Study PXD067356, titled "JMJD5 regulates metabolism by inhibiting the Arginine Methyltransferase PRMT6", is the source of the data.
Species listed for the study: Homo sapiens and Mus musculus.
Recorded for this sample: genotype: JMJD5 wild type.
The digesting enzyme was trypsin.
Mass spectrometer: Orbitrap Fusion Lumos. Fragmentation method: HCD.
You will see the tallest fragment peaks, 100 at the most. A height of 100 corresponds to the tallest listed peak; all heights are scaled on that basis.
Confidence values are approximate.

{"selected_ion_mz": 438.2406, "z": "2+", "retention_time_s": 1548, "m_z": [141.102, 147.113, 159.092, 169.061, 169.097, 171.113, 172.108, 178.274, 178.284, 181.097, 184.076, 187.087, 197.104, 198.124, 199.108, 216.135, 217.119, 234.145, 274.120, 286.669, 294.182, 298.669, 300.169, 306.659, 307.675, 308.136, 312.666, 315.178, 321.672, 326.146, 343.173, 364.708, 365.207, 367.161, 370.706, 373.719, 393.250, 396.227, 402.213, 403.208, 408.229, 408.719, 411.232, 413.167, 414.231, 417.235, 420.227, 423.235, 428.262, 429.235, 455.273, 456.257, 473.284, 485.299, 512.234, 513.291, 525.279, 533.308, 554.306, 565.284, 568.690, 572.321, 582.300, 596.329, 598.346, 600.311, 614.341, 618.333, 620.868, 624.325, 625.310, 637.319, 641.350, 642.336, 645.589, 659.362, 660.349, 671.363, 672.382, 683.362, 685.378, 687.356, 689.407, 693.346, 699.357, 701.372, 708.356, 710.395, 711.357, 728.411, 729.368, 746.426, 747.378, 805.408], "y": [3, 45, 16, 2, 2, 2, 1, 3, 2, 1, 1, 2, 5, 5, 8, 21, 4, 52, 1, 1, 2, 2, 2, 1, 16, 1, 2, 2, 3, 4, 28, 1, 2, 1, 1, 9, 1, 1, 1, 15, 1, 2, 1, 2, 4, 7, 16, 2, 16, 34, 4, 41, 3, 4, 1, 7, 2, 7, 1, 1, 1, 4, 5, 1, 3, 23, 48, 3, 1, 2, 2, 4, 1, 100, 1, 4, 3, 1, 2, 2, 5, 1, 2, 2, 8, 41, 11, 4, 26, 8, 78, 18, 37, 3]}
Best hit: [Acetyl]-SGRLWSK
Conf.: near certain
PTMs: acetylation on the N-terminus | Calculated mass: 874.4661 Da | Precursor error: +0.6 ppm | Matched intensity: 71% | Backbone bonds with an ion: 6 of 6 | Source protein: Large ribosomal subunit protein eL33 (RPL35A, P18077) | Residues: 2-8 | Protein's organism: Homo sapiens
Fragment annotation:
147.113	y1
234.145	y2
420.227	y3
533.308	y4
689.407	y5
746.426	y6
373.719	y6^2
343.173	b3
456.257	b4
642.336	b5
321.672	b5^2
729.368	b6
216.135	y2-H2O
217.119	y2-NH3
402.213	y3-H2O
672.382	y5-NH3
365.207	y6-NH3^2
169.061	b2-H2O
326.146	b3-NH3
624.325	b5-H2O
625.310	b5-NH3
312.666	b5-H2O^2
711.357	b6-H2O
315.178	a3
428.262	a4
614.341	a5
701.372	a6
429.235	p-H2O^2
274.120	int WS
300.169	int LW
513.291	int GRLW
159.092	Imm-W
Likely co-fragmented peptide: APAEDVFK, 2+, precursor 438.73. Ions: b2 169.097, y2 294.182, y3 393.250, y5 637.319, y6 708.356, y7 805.408